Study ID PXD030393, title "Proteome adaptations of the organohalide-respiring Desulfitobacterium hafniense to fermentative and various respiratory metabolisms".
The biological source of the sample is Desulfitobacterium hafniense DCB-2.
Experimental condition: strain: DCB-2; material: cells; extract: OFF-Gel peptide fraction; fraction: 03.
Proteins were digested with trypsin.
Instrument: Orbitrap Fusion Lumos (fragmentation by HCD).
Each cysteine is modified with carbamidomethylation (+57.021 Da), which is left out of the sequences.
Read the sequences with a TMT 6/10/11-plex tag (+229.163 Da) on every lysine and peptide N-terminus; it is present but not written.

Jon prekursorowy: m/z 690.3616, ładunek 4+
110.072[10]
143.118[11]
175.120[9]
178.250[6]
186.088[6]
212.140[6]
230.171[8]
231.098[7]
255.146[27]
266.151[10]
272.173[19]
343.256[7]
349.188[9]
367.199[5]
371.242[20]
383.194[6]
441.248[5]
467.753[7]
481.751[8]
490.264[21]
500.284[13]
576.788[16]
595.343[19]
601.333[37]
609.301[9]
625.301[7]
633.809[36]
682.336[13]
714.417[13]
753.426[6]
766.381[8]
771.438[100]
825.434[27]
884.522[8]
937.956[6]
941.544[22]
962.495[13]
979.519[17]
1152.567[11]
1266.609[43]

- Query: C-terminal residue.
  Arginine (R)

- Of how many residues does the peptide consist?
  A total of 23 residues.

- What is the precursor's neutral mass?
  It comes to 2757.417 Da, via (m/z − 1.00728) × 4.

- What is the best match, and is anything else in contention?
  {"IHDTEHW(kyn)NPPATGQGIGLTEVPR": "90%"}

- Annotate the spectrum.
  y1+	175.120
y2+	272.173
y3+	371.242
y4+	500.284
y5+	601.333
y6+	714.417
y7+	771.438
y8+	884.522
y9+	941.544
b1+	343.256
b3+	595.343
b5+	825.434
b6+	962.495
b6++	481.751
b7+	1152.567
b7++	576.788
b8+	1266.609
b8++	633.809
b9++	682.336
b11++	766.381
b15++	937.956
y2-NH3+	255.146
y7-H2O+	753.426
b8-NH3++	625.301
GQ internal	186.088
TE internal	231.098
PPA internal	266.151
PPAT internal	367.199
imm H	110.072
tag ion	230.171

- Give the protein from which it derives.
  Hydrogen:quinone oxidoreductase (Dhaf_2742, B8FWF6), residues 408 to 430.

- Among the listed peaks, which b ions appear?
  b1, b3, b5, b6, b7, b8, b9, b11 and b15.

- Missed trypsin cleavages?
  There are none.

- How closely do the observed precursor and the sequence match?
  The theoretical m/z is 690.3582, which gives an error of +4.9 ppm.